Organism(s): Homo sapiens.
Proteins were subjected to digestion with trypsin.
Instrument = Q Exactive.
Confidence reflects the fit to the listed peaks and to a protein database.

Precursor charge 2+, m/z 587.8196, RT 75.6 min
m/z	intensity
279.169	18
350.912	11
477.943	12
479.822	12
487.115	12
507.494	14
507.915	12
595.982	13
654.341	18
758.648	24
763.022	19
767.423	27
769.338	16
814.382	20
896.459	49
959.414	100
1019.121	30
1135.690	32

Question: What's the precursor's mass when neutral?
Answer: A neutral mass of 1173.625 Da follows from (m/z − 1.00728) × 2.

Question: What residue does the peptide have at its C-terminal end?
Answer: Leucine or isoleucine, written L/I.

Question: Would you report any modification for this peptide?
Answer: Yes. Modification(s): a TMTpro tag on the N-terminus.

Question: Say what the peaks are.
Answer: 279.169 [y2+ +FI] | 654.341 [b3+ +(tmtpro)-YEG] | 767.423 [b4+ +I] | 896.459 [b5+ +E]

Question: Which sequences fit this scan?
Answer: (tmtpro)-YEGIEFI
Match confidence: strong